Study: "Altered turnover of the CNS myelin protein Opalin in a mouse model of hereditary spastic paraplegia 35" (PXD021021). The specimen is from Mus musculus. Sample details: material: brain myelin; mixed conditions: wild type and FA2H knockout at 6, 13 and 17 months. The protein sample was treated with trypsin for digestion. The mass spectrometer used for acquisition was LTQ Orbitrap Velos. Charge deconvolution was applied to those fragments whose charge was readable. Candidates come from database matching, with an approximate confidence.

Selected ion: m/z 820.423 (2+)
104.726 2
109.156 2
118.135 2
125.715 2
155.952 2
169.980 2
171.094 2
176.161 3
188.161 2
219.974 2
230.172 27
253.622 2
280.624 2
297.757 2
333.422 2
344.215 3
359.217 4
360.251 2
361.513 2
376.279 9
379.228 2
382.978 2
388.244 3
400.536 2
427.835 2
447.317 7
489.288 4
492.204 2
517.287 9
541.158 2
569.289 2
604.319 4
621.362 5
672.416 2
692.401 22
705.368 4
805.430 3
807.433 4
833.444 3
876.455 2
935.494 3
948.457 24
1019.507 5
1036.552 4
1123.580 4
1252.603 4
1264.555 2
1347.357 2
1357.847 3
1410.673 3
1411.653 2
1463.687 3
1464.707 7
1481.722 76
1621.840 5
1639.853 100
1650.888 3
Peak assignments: 376.279 [y1+ +K[TMT6plex]], 447.317 [y2+ +A], 621.362 [y3+ +C[Propionamide]], 692.401 [y4+ +A], 807.433 [y5+ +D], 935.494 [y6+ +Q], 1036.552 [y7+ +T], 1123.580 [y8+ +S], 1252.603 [y9+ +E], 388.244 [b2+ +[TMT6plex]-GT], 517.287 [b3+ +E], 604.319 [b4+ +S], 705.368 [b5+ +T], 948.457 [b7+ +QD], 1019.507 [y7-NH3+], 360.251 [a2+], 489.288 [a3+], 1639.853 [p+], 230.172 [intact tag]
Peptide: [TMT6plex]-GTESTQDAC[Propionamide]AK[TMT6plex]
P(correct): 0.99
Mods: a TMT 6/10/11-plex tag on the N-terminus, propionamide on C9 and a TMT 6/10/11-plex tag on K11 | Formula: C61[13C]8H116N16[15N]2O25S | Calculated mass: 1638.8289 Da | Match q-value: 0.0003 | Neutral mass: 1638.831 Da | Residues the ladder does not order: G1-T2